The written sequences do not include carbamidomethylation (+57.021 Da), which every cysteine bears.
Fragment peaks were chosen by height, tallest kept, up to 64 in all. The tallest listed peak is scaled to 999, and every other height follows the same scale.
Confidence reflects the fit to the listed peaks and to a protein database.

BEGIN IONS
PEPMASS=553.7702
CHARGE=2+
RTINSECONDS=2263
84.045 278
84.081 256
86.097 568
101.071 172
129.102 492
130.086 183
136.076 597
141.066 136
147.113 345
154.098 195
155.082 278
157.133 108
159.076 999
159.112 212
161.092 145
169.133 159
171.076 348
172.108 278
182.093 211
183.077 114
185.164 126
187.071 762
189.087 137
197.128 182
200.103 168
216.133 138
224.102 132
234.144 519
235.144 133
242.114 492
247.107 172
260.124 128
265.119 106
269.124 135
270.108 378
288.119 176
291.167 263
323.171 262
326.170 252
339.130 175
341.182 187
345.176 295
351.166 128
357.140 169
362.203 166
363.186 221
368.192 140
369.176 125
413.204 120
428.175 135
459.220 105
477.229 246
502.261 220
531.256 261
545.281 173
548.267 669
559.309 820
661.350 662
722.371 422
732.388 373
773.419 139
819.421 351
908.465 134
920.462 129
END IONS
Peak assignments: 147.113 y1 +K, 234.144 y2 +S, 291.167 y3 +G, 362.203 y4 +A, 477.229 y5 +S[+27.9949], 548.267 y6 +A, 661.350 y7 +I, 732.388 y8 +A, 819.421 y9 +S, 920.462 y10 +T, 187.071 b2 +DA, 288.119 b3 +T, 129.102 y1-H2O, 130.086 y1-NH3, 216.133 y2-H2O, 345.176 y4-NH3, 459.220 y5-H2O, 270.108 b3-H2O, 357.140 b4-H2O, 428.175 b5-H2O, 159.076 a2, 260.124 a3, 161.092 internal-TS-CO, 171.076 internal-TS-H2O, 189.087 internal-TS, 84.081 K-NH3 immonium, 86.097 L/I immonium
Call: DATSAIAS[+27.9949]AGSK (90%)
Modifications: formylation on S8 | Elemental formula: C44H75N13O20 | Precursor neutral mass: 1105.526 Da | Residues the ladder does not order: D1-A2

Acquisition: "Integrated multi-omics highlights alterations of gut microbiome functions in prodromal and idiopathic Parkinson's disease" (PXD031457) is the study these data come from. Experimental condition: organism: human gut metagenome; material: feces; clinical group: idiopathic REM sleep behaviour disorder. Protein digestion was performed with trypsin. Instrument of acquisition: Q Exactive HF.